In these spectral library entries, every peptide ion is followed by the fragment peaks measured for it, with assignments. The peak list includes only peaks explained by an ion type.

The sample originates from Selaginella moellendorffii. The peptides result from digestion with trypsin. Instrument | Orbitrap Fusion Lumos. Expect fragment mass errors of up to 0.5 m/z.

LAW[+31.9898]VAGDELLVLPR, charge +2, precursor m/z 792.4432
[272.23,13.3] <y2>
[385.36,65.7] <y3>
[403.36,12.4] <b3>
[484.42,29.1] <y4 or b4-18>
[502.49,11.3] <b4>
[573.46,11.0] <b5>
[597.61,14.8] <y5>
[700.78,16.0] <y12^2+>
[745.58,14.5] <b7>
[874.49,13.8] <b8>
[954.85,12.5] <y8>
[987.66,13.6] <b9>
[1011.84,43.4] <y9>
[1012.84,15.9] <y9 13C>
[1082.90,49.1] <y10>
[1083.93,18.1] <y10 13C>
[1100.85,26.6] <b10>
[1101.89,14.9] <b10 13C>
[1181.91,23.4] <y11>
[1183.01,13.6] <y11 13C>
[1199.91,100.0] <b11>
[1200.86,31.2] <b11 13C>
[1312.94,50.1] <b12>
[1313.99,22.5] <b12 13C>
Reliability: fairly high